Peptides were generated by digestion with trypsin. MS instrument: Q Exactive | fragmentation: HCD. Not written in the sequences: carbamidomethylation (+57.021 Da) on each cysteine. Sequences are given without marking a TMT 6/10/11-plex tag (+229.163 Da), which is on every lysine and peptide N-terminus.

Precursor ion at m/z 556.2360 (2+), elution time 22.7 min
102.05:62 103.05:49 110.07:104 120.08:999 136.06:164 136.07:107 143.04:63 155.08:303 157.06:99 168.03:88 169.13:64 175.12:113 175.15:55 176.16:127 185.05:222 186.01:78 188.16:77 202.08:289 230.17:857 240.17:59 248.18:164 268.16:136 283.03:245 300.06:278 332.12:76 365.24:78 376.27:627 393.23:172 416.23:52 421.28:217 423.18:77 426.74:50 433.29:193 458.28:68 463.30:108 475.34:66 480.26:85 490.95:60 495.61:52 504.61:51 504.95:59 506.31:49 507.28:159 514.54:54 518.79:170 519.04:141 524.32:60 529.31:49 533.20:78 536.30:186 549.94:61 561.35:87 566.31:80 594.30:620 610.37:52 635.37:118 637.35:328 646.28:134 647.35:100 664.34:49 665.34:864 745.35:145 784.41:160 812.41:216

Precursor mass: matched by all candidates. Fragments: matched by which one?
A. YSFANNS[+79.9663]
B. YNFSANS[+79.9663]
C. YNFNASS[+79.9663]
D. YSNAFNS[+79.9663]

D - YSNAFNS[+79.9663]. Matched b and y ions per candidate: 5 for A, 5 for B, 3 for C and 7 for D.

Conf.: high
Peak annotations:
120.08,imm F
136.07,imm Y
186.01,y1+
202.08,y2-H3PO4+
230.17,tag ion
283.03,y2-NH3+
300.06,y2+
365.24,a1+
393.23,b1+
480.26,b2+
566.31,a3+
594.30,b3+
637.35,a4+
665.34,b4+
784.41,a5+
812.41,b5+